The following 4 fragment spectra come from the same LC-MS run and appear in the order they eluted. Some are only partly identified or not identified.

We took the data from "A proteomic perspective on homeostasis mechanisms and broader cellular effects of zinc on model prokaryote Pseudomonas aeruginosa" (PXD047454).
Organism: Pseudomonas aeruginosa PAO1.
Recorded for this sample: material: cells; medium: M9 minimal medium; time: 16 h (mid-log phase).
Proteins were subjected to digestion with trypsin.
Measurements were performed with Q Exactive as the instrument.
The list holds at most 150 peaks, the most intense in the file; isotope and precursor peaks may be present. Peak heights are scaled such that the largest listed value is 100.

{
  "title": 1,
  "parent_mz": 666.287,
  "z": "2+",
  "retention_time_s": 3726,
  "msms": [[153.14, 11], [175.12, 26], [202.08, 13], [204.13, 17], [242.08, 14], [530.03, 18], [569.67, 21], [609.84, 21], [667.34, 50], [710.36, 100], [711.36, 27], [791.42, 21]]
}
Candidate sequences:
* SNGSEM[Oxidation]PQFYR [90%]
Formula: C56H82N16O20S
Assignments:
- y5+, 710.36
- y5+ isotope, 711.36
- y1+, 175.12
- b3-NH3+, 242.08
- b2+, 202.08

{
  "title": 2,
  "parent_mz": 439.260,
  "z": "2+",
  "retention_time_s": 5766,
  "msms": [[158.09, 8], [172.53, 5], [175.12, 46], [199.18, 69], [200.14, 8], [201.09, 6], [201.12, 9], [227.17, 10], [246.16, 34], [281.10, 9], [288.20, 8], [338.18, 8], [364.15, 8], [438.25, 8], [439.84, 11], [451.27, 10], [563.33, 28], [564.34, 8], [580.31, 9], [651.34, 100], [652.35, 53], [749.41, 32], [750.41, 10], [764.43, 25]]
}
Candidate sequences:
* LLAEYIR [50%]
* LLAEYLR [50%]
The sequence fits with Ile and with Leu.
Assignments under the best match:
- y5+, 651.34
- a2+, 199.18
- y5+ isotope, 652.35
- y1+, 175.12
- y6+, 764.43
- y3+, 451.27
- b2+, 227.17
- y4+, 580.31
- AEY internal, 364.15
- y2+, 288.20
- y1-NH3+, 158.09
- AE internal, 201.09

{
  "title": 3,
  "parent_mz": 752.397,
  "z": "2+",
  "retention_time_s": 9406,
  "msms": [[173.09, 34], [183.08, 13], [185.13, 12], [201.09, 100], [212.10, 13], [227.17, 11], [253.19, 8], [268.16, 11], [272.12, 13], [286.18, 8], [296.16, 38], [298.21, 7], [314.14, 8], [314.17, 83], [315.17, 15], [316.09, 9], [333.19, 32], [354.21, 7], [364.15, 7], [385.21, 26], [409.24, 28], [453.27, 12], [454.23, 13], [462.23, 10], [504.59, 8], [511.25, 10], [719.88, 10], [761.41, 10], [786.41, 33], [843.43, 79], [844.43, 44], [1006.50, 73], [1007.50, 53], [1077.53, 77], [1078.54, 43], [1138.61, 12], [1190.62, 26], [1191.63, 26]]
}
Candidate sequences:
* EALLAYGPNLEWK [99%]
Formula: C71H106N16O20
Assignments:
- b2+, 201.09
- b3+, 314.17
- y7+, 843.43
- y9+, 1077.53
- y8+, 1006.50
- y8+ isotope, 1007.50
- y7+ isotope, 844.43
- y9+ isotope, 1078.54
- b3-H2O+, 296.16
- a2+, 173.09
- y6+, 786.41
- y2+, 333.19
- b4-H2O+, 409.24
- y10+, 1190.62
- y10+ isotope, 1191.63
- b3+ isotope, 315.17
- b2-H2O+, 183.08
- PNLE internal, 454.23
- PN internal, 212.10
- AL internal, 185.13
- LL internal, 227.17
- y3+, 462.23
- a3+, 286.18
- ALL internal, 298.21

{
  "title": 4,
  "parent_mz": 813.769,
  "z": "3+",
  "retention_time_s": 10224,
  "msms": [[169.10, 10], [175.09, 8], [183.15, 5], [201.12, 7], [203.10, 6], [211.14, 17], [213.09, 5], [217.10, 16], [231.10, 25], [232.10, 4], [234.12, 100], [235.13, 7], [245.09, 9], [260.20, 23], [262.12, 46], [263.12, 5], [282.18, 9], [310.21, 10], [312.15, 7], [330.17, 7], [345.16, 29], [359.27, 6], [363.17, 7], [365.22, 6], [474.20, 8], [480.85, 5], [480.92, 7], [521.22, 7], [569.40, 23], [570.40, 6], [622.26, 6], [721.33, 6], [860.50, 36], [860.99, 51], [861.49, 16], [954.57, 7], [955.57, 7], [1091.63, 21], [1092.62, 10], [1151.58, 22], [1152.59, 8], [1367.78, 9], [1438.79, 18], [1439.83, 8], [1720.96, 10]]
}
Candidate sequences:
* NFTEVEPALAYLHEQGAPIVIK [90%]
Formula: C113H175N27O33
Assignments:
- a2+, 234.12
- b2+, 262.12
- y16++, 860.50
- b3-H2O+, 345.16
- TE internal, 231.10
- y5+, 569.40
- y2+, 260.20
- y10+, 1091.63
- y13+, 1438.79
- PI internal, 211.14
- PA internal, 169.10
- PIV internal, 310.21
- y10+ isotope, 1092.62
- PAL internal, 282.18
- y12+, 1367.78
- b2-NH3+, 245.09
- b4-H2O+, 474.20
- b3+, 363.17
- y9+, 954.57
- a2+ isotope, 235.13
- TEV-H2O internal, 312.15
- TEV internal, 330.17
- y9+ isotope, 955.57
- y5+ isotope, 570.40
- y3+, 359.27
- TE-CO internal, 203.10
- TE-H2O internal, 213.09
- b2+ isotope, 263.12
- PI-CO internal, 183.15
- TE internal isotope, 232.10